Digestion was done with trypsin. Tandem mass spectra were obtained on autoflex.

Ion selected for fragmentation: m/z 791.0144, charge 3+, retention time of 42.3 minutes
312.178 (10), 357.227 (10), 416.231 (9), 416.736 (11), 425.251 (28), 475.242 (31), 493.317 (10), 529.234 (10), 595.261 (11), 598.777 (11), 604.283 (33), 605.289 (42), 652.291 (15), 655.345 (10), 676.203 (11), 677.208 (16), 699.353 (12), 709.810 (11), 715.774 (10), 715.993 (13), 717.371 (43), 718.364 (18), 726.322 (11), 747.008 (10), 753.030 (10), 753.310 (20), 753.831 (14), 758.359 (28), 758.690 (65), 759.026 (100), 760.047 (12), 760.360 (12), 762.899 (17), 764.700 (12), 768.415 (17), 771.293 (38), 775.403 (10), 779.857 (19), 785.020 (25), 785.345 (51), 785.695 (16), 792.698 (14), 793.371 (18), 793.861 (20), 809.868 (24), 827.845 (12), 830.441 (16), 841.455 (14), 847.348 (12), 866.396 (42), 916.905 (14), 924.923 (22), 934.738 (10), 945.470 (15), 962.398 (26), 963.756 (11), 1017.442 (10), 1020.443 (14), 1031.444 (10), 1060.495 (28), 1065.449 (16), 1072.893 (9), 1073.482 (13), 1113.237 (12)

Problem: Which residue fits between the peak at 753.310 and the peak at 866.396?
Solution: Here the gap is 113.086, a match for leucine or isoleucine (L/I) with its residue mass of 113.084.

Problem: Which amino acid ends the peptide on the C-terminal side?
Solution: Arginine [R].

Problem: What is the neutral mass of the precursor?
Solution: 2370.021 Da = 3 × (m/z − 1.00728).

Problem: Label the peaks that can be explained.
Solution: 312.178 y2, 425.251 b4-98, 475.242 y3, 604.283 y4, 652.291 y10^2, 655.345 b6-98, 699.353 y5-18, 709.810 y11^2, 717.371 y5, 753.310 b6, 758.359 parent-98^3, 758.690 parent-98^3 M+1, 759.026 parent-98^3 M+2, 768.415 b7-98, 771.293 b13^2, 785.020 parent-18^3, 785.345 parent-17^3, 809.868 y13^2, 827.845 b14^2, 830.441 y6, 866.396 b7, 924.923 y15^2, 945.470 y7, 1060.495 y8

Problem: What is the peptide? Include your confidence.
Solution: KNS(ph)ITEISDNEDDLLEYHR
Confidence: fairly confident
Runners-up: KNSIT(ph)EISDNEDDLLEYHR (doubtful)
The peaks do not settle the modification site.